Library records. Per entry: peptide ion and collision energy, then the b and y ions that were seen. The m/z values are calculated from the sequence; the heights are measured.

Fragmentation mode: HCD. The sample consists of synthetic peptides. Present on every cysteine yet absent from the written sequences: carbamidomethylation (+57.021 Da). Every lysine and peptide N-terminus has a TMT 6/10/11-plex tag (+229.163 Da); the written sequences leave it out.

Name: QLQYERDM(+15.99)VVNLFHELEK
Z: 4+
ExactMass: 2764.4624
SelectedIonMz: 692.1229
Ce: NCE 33
mz_array: [120.081, 376.276, 442.756, 505.318, 516.290, 618.402, 673.682, 704.858, 716.696, 747.445, 754.392, 797.405, 811.414, 867.956, 884.504, 941.490]
intensity_array: [20.0, 40.0, 90.0, 70.0, 10.0, 100.0, 40.0, 20.0, 100.0, 90.0, 30.0, 10.0, 60.0, 70.0, 30.0, 70.0]
ann: ["immonium F", "y1", "y5^2", "y2", "y6^2", "y3", "b14^3", "b9^2", "b15^3", "y4", "b10^2", "b17^3", "b11^2", "b12^2", "y5", "b13^2"]

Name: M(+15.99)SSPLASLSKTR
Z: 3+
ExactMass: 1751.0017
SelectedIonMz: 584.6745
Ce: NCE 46
mz_array: [175.119, 276.167, 317.216, 360.732, 377.206, 417.274, 460.790, 496.309, 551.270, 552.851, 601.377, 633.424, 644.893, 688.409, 720.457, 761.406, 833.541, 920.573, 991.610, 1104.694, 1201.747, 1288.779]
intensity_array: [99.0, 20.0, 7.0, 8.0, 18.0, 18.0, 13.0, 18.0, 42.0, 10.0, 100.0, 9.0, 78.0, 32.0, 40.0, 8.0, 23.0, 61.0, 64.0, 28.0, 38.0, 4.0]
ann: ["y1", "y2", "y3^2", "y4^2", "b1", "y5^2", "y6^2", "y7^2", "b3", "y8^2", "y9^2", "y3", "y10^2", "y11^2", "y4", "b5", "y5", "y6", "y7", "y8", "y9", "y10"]

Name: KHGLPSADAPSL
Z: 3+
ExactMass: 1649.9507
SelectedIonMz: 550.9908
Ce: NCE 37
mz_array: [132.102, 219.134, 316.187, 362.747, 391.258, 447.800, 496.326, 539.842, 575.361, 587.428, 632.874, 668.393, 724.487, 781.508, 894.593]
intensity_array: [3.0, 7.0, 20.0, 4.0, 12.0, 39.0, 2.0, 8.0, 7.0, 3.0, 100.0, 18.0, 1.0, 2.0, 3.0]
ann: ["y1", "y2", "y3", "b2^2", "b3^2", "b4^2", "b5^2", "b6^2", "b7^2", "b1", "b8^2", "b9^2", "b2", "b3", "b4"]

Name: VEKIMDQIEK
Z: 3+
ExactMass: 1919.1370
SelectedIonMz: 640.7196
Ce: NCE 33
mz_array: [329.239, 376.276, 408.273, 458.281, 464.815, 505.318, 530.335, 587.849, 618.402, 651.878, 708.420, 731.939, 746.461, 772.942, 796.460, 861.488, 992.528, 1105.612, 1174.691]
intensity_array: [6.0, 15.0, 8.0, 5.0, 11.0, 16.0, 16.0, 100.0, 8.0, 21.0, 10.0, 5.0, 28.0, 9.0, 10.0, 6.0, 4.0, 2.0, 2.0]
ann: ["b1", "y1", "b3^2", "b2", "b4^2", "y2", "b5^2", "b6^2", "y3", "b7^2", "b8^2", "y8^2", "y4", "b9^2", "y9^2", "y5", "y6", "y7", "b6"]